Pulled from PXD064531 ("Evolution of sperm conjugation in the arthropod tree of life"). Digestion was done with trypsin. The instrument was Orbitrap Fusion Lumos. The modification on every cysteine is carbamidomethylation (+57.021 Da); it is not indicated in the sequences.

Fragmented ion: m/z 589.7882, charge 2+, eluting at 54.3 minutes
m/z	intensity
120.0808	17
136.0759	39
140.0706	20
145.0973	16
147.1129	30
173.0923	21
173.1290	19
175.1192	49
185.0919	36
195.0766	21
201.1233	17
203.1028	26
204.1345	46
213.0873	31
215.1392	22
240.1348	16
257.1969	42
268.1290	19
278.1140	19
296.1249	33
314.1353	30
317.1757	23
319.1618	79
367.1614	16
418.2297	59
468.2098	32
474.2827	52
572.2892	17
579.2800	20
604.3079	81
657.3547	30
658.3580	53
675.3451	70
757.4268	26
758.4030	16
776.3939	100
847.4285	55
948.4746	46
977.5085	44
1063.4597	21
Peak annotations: 147.1129 [y1] | 204.1345 [y2] | 319.1618 [y3] | 418.2297 [y4] | 604.3079 [y5] | 675.3451 [y6] | 776.3939 [y7] | 847.4285 [y8] | 948.4746 [y9] | 213.0873 [b2-H2O] | 314.1353 [b3-H2O] | 203.1028 [a2] | 145.0973 [internal TA-CO] | 173.0923 [internal TA]
What it could be:
1. ETTATAWVDGK [0.99]
Error: +0.3 ppm | Source protein: Malate dehydrogenase (g.14850, A0A1B6EZH5) | Position in protein: 73-83 | Order not shown by the fragments: E1-T2